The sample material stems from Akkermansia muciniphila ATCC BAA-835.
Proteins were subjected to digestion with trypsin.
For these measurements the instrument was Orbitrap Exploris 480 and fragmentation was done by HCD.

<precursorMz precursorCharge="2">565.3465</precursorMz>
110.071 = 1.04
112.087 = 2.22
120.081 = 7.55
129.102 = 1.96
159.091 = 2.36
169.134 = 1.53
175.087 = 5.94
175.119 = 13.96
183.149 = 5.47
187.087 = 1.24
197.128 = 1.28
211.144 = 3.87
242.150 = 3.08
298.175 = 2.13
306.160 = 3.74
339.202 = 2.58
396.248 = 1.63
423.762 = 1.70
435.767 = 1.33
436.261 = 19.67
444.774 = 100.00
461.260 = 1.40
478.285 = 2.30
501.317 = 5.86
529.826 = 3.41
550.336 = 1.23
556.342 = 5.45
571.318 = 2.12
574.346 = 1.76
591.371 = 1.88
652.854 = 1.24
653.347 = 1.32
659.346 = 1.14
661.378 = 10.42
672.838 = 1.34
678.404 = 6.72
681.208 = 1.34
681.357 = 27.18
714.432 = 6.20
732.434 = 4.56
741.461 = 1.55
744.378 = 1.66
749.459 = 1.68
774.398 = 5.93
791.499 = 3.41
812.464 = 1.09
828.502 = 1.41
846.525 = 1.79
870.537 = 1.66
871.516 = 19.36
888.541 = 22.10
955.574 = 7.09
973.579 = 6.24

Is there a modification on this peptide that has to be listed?
No, there is none to report.

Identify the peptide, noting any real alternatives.
  AGIPLSIFRR - 99%

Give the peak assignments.
immonium R-NH3: 112.087
immonium F: 120.081
y1: 175.119
int IP-CO: 183.149
int IP: 211.144
b3: 242.150
int PLS: 298.175
b4: 339.202
y6++: 396.248
y7-H2O++: 435.767
y7-NH3++: 436.261
y7++: 444.774
y3-NH3: 461.260
y3: 478.285
y8++: 501.317
y9++: 529.826
parent-H2O++: 556.342
y4-NH3: 574.346
y4: 591.371
y5-NH3: 661.378
y5: 678.404
int PLSIFR: 714.432
y7-H2O: 870.537
y7-NH3: 871.516
y7: 888.541
b9: 955.574

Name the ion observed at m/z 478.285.
That's y3 at m/z 478.285, in other words the last 3 residues (FRR), charge 1+.

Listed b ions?
b3, b4 and b9.